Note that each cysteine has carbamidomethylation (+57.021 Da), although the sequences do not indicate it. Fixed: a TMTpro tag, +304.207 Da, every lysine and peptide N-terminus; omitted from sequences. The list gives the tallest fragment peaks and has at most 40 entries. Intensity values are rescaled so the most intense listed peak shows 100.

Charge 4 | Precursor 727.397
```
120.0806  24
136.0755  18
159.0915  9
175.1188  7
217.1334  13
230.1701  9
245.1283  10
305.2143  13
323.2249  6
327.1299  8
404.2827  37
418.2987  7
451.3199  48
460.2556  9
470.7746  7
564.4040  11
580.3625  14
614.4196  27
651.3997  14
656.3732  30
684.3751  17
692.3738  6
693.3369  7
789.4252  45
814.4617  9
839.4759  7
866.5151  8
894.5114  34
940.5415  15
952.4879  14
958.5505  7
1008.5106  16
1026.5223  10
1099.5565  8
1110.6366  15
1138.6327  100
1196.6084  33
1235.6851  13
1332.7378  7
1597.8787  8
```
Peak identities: 175.12 = y1; 692.37 = y6; 789.43 = y7; 952.49 = y8; 1099.56 = y9; 1196.61 = y10; 684.38 = b3; 894.51 = b5; 1138.63 = b7; 1235.69 = b8; 1332.74 = b9; 1597.88 = b12; 656.37 = a3; 866.52 = a5; 1110.64 = a7; 217.13 = internal PF-CO; 245.13 = internal PF; 460.26 = internal PPPPA; 120.08 = imm F; 136.08 = imm Y; 305.21 = tag ion
ID: QNHPLPFPPPPALPFYPASVYPR
Certainty: 99%
Next best: none close
Modified residues: only the fixed ones
Molecular formula: C136[13C]7H205N31[15N]2O32
Monoisotopic mass: 2905.5604 Da
Explained intensity: 62%
Backbone bonds with an ion: 12 of 22
Source protein: Constitutive coactivator of PPAR-gamma-like protein 1 (FAM120A, Q6A0A9)
Location: 849-871
Precursor neutral mass: 2905.559 Da
Order not shown by the fragments: Q1-H3, P4-L5, P6-F7, P10-A12, A18-P22

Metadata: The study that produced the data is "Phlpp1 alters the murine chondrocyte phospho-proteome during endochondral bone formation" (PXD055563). The analysed material came from Mus musculus. Sample conditions: material: chondrocytes; extract: total protein (unenriched); fraction: 07. The peptides result from digestion with trypsin. Instrument = Orbitrap Fusion Lumos.